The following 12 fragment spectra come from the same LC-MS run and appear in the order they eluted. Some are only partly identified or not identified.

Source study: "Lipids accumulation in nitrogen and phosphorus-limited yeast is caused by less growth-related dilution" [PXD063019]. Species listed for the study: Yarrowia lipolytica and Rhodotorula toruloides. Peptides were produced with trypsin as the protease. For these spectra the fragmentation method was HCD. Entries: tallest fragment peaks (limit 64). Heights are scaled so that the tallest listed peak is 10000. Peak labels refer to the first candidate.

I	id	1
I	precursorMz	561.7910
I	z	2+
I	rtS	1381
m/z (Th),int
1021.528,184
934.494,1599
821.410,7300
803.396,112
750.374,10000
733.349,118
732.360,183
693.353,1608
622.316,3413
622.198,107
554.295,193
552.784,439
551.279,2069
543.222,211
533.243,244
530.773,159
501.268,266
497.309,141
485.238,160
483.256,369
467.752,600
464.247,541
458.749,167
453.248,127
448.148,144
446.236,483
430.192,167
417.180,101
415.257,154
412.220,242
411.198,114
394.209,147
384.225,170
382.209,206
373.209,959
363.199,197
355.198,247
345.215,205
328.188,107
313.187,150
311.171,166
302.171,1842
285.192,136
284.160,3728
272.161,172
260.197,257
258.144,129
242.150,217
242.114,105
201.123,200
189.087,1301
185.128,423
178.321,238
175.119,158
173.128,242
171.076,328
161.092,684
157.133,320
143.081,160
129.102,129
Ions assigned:
- 750.374: y(8)+
- 821.410: y(9)+
- 284.160: b(3)-H2O+
- 622.316: y(6)+
- 551.279: y(5)+
- 302.171: b(3)+
- 693.353: y(7)+
- 934.494: y(10)+
- 189.087: b(2)+
- 373.209: b(4)+
- 161.092: a(2)+
- 467.752: y(10)++
- 464.247: y(4)+
- 446.236: y(4)-H2O+
- 552.784: parent-H2O++
- 185.128: int(LA)
- 483.256: b(6)-H2O+
- 171.076: b(2)-H2O+
- 157.133: int(LA-CO)
- 501.268: b(6)+
- 355.198: b(4)-H2O+
- 173.128: int(SL-CO)
- 412.220: b(5)-H2O+
- 242.150: int(LAG)
- 345.215: a(4)+
- 201.123: int(SL)
- 363.199: y(3)+
- 554.295: b(7)-H2O+
- 1021.528: y(11)+
- 732.360: y(8)-H2O+
- 272.161: int(SLA)
- 458.749: y(10)-H2O++
- 143.081: int(AA)
- 175.119: y(1)+
- 313.187: int(LAGA)
- 733.349: y(8)-NH3+
- 803.396: y(9)-H2O+
Candidates, best first:
1) TSLAGAASTTSR, 99%
Mass error: -0.2 ppm | Matched intensity: 92% | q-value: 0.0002 | Neutral mass: 1121.567 Da

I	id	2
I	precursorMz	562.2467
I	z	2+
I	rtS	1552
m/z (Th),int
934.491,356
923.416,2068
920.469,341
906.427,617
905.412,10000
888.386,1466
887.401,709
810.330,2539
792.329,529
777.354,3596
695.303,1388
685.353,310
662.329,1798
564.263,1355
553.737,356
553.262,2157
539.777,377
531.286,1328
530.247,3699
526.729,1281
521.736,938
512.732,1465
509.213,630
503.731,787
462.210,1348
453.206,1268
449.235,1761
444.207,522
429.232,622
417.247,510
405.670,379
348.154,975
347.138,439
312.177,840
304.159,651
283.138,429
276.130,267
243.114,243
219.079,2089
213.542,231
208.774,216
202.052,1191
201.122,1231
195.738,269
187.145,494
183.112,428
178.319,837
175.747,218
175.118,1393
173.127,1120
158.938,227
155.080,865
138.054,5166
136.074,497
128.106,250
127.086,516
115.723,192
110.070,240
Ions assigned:
- 905.412: y(7)+
- 530.247: parent-CH4SO++
- 777.354: y(6)+
- 219.079: b(2)+
- 662.329: y(5)+
- 888.386: y(7)-NH3+
- 175.118: y(1)+
- 531.286: y(4)+
- 526.729: y(8)++
- 453.206: y(7)++
- 155.080: b(2)-CH4SO+
- 887.401: y(7)-H2O+
- 304.159: y(2)+
- 444.207: y(7)-H2O++
- 417.247: y(3)+
- 347.138: b(3)+
- 283.138: b(3)-CH4SO+
- 553.737: parent-NH3++
Candidates, best first:
1) AM[Oxidation]QDMNLER, 99%
Mass error: -0.8 ppm | Matched intensity: 48% | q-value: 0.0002 | Neutral mass: 1122.479 Da

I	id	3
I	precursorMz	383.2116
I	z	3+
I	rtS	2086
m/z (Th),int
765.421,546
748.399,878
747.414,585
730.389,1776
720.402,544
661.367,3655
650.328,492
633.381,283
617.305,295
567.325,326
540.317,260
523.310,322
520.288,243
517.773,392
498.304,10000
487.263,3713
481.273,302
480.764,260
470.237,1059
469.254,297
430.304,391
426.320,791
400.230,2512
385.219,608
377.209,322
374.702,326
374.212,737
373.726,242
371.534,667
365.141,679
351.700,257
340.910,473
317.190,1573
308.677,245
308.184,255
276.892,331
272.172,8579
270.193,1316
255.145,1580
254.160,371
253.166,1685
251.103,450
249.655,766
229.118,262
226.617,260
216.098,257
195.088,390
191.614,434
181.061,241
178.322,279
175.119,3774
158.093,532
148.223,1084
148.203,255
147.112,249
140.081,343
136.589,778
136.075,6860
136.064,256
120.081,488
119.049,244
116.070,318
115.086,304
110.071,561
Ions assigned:
- 498.304: b(4)+
- 272.172: y(2)+
- 136.075: immonium Y
- 175.119: y(1)+
- 487.263: y(4)+
- 661.367: b(5)+
- 400.230: y(3)+
- 730.389: b(6)-H2O+
- 253.166: b(2)-NH3+
- 255.145: y(2)-NH3+
- 270.193: b(2)+
- 470.237: y(4)-NH3+
- 748.399: b(6)+
- 136.589: y(2)++
- 249.655: b(4)++
- 385.219: int(RLD)
- 720.402: a(6)+
- 158.093: y(1)-NH3+
- 650.328: y(5)+
- 251.103: int(YS)
- 517.773: y(8)++
- 254.160: y(2)-H2O+
- 374.702: b(6)++
- 377.209: parent-H2O+++
- 481.273: b(4)-NH3+
- 469.254: y(4)-H2O+
- 229.118: int(LD)
- 216.098: int(SQ)
Candidates, best first:
1) LRLDYSQPR, 99%
Mass error: -1.4 ppm | Matched intensity: 78% | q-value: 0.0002 | Neutral mass: 1146.613 Da

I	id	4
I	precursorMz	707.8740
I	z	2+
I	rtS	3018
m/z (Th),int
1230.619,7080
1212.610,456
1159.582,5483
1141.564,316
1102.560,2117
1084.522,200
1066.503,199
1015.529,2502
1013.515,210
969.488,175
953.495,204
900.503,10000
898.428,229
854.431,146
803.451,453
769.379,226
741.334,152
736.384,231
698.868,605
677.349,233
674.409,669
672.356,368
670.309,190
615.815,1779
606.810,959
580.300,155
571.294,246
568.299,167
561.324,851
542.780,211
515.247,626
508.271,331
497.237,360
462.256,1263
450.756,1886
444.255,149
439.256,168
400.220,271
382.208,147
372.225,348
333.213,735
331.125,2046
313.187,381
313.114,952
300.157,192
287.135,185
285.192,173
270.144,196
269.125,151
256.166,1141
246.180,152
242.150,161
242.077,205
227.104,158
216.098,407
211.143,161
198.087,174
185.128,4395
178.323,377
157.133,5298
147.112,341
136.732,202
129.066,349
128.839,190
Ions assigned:
- 900.503: y(8)+
- 1230.619: y(12)+
- 1159.582: y(11)+
- 157.133: a(2)+
- 185.128: b(2)+
- 1015.529: y(9)+
- 1102.560: y(10)+
- 331.125: int(AGSD)
- 450.756: y(8)++
- 615.815: y(12)++
- 462.256: y(4)+
- 256.166: b(3)+
- 606.810: y(12)-H2O++
- 561.324: y(5)+
- 333.213: y(3)+
- 674.409: y(6)+
- 515.247: b(6)+
- 698.868: parent-H2O++
- 1212.610: y(12)-H2O+
- 803.451: y(7)+
- 216.098: int(AGS)
- 313.187: b(4)+
- 672.356: y(13)++
- 497.237: b(6)-H2O+
- 129.066: int(AG)
- 372.225: a(5)+
- 147.112: y(1)+
- 508.271: y(9)++
- 1141.564: y(11)-H2O+
- 400.220: b(5)+
- 571.294: y(11)-H2O++
- 542.780: y(10)-H2O++
- 953.495: b(10)+
- 198.087: int(AGS-H2O)
- 285.192: a(4)+
- 439.256: int(PELV)
- 568.299: int(PELVE)
- 242.150: int(LAG)
- 227.104: int(PE)
- 580.300: y(11)++
- 741.334: b(8)+
- 246.180: y(2)+
- 382.208: b(5)-H2O+
- 854.431: b(9)+
Candidates, best first:
1) ALAGSDPELVESVK, 99%
Mass error: -1.2 ppm | Matched intensity: 92% | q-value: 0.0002 | From protein: Ribosomal protein S9/S16-domain containing protein (FGENESH: predicted gene_3.396, A0A0K3C8M3) | Neutral mass: 1413.733 Da

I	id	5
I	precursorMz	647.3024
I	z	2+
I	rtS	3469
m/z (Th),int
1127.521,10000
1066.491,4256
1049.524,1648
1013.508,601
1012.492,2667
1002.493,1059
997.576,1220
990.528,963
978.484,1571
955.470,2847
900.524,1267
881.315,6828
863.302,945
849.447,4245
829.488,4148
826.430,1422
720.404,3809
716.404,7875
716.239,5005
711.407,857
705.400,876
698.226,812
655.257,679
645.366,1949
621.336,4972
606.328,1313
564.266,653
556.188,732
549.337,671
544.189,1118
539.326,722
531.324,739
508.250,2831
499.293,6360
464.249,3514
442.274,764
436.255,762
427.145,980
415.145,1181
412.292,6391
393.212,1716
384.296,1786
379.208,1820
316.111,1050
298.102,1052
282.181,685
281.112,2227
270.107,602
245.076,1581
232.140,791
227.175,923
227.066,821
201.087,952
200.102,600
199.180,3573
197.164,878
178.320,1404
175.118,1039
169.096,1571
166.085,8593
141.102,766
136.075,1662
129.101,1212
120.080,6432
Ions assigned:
- 120.080: immonium F
- 621.336: y(5)+
- 849.447: y(7)+
- 720.404: y(6)+
- 508.250: y(4)+
- 379.208: y(3)+
- 1049.524: y(9)+
- 245.076: b(2)+
- 978.484: y(8)+
- 298.102: b(3)-H2O+
- 316.111: b(3)+
- 175.118: y(1)+
- 427.145: b(4)-H2O+
- 227.066: b(2)-H2O+
- 232.140: y(2)+
- 556.188: b(5)-H2O+
- 655.257: b(6)-H2O+
Candidates, best first:
1) EDAEEVIEFGR, 99%
Mass error: +1.4 ppm | Matched intensity: 25% | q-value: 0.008 | From protein: Aspartate/glutamate/uridylate kinase (FGENESH: predicted gene_7.81, A0A0K3CH36) | Neutral mass: 1292.590 Da

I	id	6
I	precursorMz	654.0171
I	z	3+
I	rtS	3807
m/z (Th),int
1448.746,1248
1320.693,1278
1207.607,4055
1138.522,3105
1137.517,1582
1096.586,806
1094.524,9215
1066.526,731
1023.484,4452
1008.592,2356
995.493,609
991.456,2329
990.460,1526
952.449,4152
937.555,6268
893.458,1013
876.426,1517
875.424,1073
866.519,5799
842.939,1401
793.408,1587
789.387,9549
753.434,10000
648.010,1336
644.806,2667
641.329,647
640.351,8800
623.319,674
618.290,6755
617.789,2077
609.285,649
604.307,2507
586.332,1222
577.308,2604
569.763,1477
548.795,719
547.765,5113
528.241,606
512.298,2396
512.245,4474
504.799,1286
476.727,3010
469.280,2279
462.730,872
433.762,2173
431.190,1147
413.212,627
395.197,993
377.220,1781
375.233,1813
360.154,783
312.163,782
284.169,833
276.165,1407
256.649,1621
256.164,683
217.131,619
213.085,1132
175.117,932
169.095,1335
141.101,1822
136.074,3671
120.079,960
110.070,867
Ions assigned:
- 753.434: y(6)+
- 789.387: b(7)+
- 1094.524: b(10)+
- 640.351: y(5)+
- 937.555: y(8)+
- 866.519: y(7)+
- 547.765: b(10)++
- 512.245: b(9)++
- 1023.484: b(9)+
- 952.449: b(8)+
- 1207.607: b(11)+
- 136.074: immonium Y
- 476.727: b(8)++
- 577.308: b(5)+
- 604.307: b(11)++
- 512.298: y(4)+
- 1008.592: y(9)+
- 469.280: y(8)++
- 433.762: y(7)++
- 375.233: y(3)+
- 377.220: y(6)++
- 256.649: y(4)++
- 793.408: b(14)++
- 276.165: y(2)+
- 842.939: b(15)++
- 648.010: parent-H2O+++
- 504.799: y(9)++
- 1320.693: b(12)+
- 1448.746: b(13)+
- 586.332: y(10)++
- 213.085: int(PD)
- 893.458: b(16)++
- 395.197: b(7)++
- 120.079: b(2)-NH3++
- 175.117: y(1)+
- 110.070: immonium H
- 312.163: y(5)-NH3++
- 1066.526: a(10)+
- 256.164: int(AAL)
- 623.319: y(5)-NH3+
- 995.493: a(9)+
Candidates, best first:
1) RVGYTPDYAALLQHVTR, 99%
Mass error: -1.6 ppm | Matched intensity: 77% | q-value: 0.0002 | Neutral mass: 1959.029 Da

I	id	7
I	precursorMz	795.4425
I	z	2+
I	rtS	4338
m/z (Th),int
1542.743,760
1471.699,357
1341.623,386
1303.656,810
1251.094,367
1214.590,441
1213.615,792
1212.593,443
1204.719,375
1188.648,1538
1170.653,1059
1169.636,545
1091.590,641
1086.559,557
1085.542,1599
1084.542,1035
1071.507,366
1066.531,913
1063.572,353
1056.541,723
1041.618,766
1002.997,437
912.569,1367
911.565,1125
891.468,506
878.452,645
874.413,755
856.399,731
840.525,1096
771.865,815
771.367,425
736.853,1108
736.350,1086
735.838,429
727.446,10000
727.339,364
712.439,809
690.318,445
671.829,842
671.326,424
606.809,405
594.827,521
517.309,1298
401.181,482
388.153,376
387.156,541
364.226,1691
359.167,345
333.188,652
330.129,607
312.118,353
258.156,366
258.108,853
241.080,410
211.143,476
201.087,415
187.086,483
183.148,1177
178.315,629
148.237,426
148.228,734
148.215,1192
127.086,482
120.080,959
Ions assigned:
- 712.439: y(7)+
- 878.452: b(7)+
- 1204.719: y(11)+
Candidates, best first:
1) AWQELHLPNLVAAK, 60%
Neutral mass: 1588.870 Da

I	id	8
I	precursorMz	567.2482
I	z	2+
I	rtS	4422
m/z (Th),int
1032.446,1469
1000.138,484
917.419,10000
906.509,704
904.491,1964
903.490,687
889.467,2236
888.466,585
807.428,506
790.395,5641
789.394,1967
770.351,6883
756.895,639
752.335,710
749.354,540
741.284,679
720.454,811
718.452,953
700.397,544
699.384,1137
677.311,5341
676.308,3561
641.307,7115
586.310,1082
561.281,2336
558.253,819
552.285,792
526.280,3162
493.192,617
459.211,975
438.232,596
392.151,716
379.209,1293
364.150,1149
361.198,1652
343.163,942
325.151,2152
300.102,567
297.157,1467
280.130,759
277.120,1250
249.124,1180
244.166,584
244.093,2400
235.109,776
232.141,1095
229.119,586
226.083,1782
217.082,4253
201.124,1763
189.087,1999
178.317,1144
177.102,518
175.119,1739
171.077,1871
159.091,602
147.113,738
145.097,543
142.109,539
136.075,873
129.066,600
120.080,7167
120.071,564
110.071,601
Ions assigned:
- 917.419: y(7)+
- 120.080: immonium F
- 641.307: y(5)+
- 770.351: y(6)+
- 217.082: b(2)+
- 526.280: y(4)+
- 189.087: a(2)+
- 175.119: y(1)+
- 361.198: y(3)-H2O+
- 1032.446: y(8)+
- 379.209: y(3)+
- 277.120: int(FE)
- 249.124: int(FE-CO)
- 364.150: b(3)+
- 232.141: y(2)+
- 459.211: y(7)++
- 558.253: parent-H2O++
- 752.335: y(6)-H2O+
- 493.192: b(4)+
Candidates, best first:
1) TDFEDFFGR, 99%
Mass error: -0.6 ppm | Matched intensity: 49% | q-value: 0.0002 | From protein: BY PROTMAP: gi|472582085|gb|EMS19787.1| splicing factor, arginine/serine-rich 4 [Rhodosporidium toruloides NP11] gi|647394323|emb|CDR35552.1| RHTO0S01e01860g1_1 [Rhodosporidium toruloides] (FGENESH: predicted gene_10.269, A0A0K3CQT7) | Neutral mass: 1132.482 Da

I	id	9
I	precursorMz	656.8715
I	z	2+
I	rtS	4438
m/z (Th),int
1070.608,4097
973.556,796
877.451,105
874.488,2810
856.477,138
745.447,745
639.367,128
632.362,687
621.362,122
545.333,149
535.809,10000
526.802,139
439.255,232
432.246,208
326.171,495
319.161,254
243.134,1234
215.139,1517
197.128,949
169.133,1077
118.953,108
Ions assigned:
- 535.809: y(10)++
- 1070.608: y(10)+
- 874.488: y(8)+
- 215.139: a(2)+
- 243.134: b(2)+
- 169.133: int(PV-CO)
- 197.128: int(PV)
- 973.556: y(9)+
- 745.447: y(7)+
- 632.362: y(6)+
- 326.171: int(EPV)
- 319.161: y(3)+
- 439.255: b(4)+
- 432.246: y(4)+
- 545.333: y(5)+
- 526.802: y(10)-H2O++
- 856.477: y(8)-H2O+
- 639.367: int(PVEISL)
Candidates, best first:
1) LEPVEISLLGDK, 99%
Mass error: -0.1 ppm | Matched intensity: 99% | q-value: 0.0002 | Neutral mass: 1311.728 Da

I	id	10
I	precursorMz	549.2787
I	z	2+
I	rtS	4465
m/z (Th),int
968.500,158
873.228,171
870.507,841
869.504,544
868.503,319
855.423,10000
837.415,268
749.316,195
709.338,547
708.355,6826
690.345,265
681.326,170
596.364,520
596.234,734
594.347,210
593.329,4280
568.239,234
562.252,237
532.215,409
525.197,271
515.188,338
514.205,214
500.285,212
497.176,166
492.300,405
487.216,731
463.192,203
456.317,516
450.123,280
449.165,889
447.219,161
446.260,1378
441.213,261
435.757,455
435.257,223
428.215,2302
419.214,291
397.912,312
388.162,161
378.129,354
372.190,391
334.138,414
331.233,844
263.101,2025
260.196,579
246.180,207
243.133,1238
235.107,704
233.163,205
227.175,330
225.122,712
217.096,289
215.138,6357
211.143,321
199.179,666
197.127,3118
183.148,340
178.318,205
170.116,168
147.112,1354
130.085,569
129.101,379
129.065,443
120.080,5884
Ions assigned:
- 855.423: y(7)+
- 708.355: y(6)+
- 215.138: a(2)+
- 120.080: immonium F
- 593.329: y(5)+
- 428.215: y(7)++
- 263.101: int(FD)
- 446.260: y(4)+
- 147.112: y(1)+
- 243.133: b(2)+
- 449.165: int(DFDA)
- 331.233: y(3)+
- 487.216: b(4)-H2O+
- 225.122: b(2)-H2O+
- 235.107: int(FD-CO)
- 260.196: y(2)+
- 130.085: y(1)-NH3+
- 334.138: int(FDA)
- 372.190: b(3)-H2O+
- 129.101: y(1)-H2O+
- 378.129: int(DFD)
- 419.214: y(7)-H2O++
- 525.197: int(FDFD)
- 837.415: y(7)-H2O+
- 690.345: y(6)-H2O+
- 749.316: b(6)-H2O+
- 447.219: int(FDAI)
- 968.500: y(8)+
Candidates, best first:
1) EIFDFDAIK, 99%
Mass error: -1.1 ppm | Matched intensity: 77% | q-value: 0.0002 | Neutral mass: 1096.543 Da

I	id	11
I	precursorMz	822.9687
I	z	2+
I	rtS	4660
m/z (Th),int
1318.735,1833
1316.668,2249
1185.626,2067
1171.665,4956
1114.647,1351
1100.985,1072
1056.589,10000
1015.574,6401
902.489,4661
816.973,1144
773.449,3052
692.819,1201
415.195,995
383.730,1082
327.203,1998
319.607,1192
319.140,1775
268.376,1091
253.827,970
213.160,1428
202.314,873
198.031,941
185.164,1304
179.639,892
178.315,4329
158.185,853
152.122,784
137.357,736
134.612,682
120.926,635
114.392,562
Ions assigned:
- 1015.574: y(10)+
- 1171.665: y(12)+
- 902.489: y(9)+
- 773.449: y(8)+
- 327.203: b(3)+
- 1318.735: y(13)+
- 319.140: int(NFG)
- 213.160: b(2)+
- 1114.647: y(11)+
- 185.164: a(2)+
Candidates, best first:
1) VINFGVIEGGQIASIK, 90%
Mass error: -1.1 ppm | Matched intensity: 46% | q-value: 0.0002 | Neutral mass: 1643.923 Da

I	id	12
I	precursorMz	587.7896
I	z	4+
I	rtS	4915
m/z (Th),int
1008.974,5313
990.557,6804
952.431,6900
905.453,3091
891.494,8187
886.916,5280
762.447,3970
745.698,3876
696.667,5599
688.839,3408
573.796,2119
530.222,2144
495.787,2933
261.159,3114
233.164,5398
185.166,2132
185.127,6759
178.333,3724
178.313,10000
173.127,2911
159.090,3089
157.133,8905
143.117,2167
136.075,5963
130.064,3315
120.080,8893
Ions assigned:
- 120.080: immonium F
- 952.431: y(15)++
- 696.667: y(17)+++
- 233.164: a(2)+
- 1008.974: y(16)++
- 886.916: y(14)++
- 745.698: y(18)+++
- 261.159: b(2)+
Candidates, best first:
1) IFALMDLNHDHQLTFEEFK, 90%
Mass error: -0.6 ppm | Matched intensity: 35% | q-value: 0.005 | Neutral mass: 2347.129 Da